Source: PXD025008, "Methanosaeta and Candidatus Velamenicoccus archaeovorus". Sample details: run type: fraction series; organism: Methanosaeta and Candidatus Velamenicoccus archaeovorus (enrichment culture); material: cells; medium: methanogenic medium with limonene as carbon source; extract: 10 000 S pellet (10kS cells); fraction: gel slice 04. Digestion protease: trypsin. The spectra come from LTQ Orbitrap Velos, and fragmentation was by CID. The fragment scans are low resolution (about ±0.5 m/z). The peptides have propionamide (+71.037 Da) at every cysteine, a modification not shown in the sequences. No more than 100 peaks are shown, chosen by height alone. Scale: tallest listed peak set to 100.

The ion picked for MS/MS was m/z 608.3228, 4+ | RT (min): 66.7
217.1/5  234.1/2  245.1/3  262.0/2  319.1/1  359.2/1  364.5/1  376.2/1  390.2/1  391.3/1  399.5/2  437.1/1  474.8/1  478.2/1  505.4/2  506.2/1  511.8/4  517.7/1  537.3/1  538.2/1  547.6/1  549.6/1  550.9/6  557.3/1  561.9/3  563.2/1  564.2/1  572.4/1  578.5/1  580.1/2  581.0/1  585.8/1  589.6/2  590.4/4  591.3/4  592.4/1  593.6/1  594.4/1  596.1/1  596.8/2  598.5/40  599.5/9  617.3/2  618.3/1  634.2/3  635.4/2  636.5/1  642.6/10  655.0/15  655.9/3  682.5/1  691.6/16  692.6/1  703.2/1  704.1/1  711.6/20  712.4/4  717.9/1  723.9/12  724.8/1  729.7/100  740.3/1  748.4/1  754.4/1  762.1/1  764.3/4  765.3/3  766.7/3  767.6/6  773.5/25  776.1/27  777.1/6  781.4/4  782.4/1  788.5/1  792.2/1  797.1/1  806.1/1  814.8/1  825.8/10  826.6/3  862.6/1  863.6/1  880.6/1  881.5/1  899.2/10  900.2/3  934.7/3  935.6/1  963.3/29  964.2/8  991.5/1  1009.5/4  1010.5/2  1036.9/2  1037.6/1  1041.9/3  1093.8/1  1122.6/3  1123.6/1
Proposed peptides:
1. IMNFGAFVEILPNKEGLCHVK (0.99)
Mods: only the fixed ones | Monoisotopic mass: 2429.2599 Da | Matched intensity: 73% | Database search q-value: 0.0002 | Stretches of unproven order: P12-N13, K14-K21
Explained peaks: 598.5 [y10++], 655.0 [y11++], 711.6 [y12++], 776.1 [y13++], 825.8 [y14++], 550.9 [y14+++], 899.2 [y15++], 934.7 [y16++], 963.3 [y17++], 642.6 [y17+++], 1036.9 [y18++], 691.6 [y18+++], 729.7 [y19+++], 773.5 [y20+++], 245.1 [b2], 634.2 [b6], 781.4 [b7], 1009.5 [b9], 1122.6 [b10], 561.9 [b10++], 723.9 [b13++], 764.3 [b7-NH3], 217.1 [a2], 782.4 [b7 13C], 1010.5 [b9 13C], 1123.6 [b10 13C]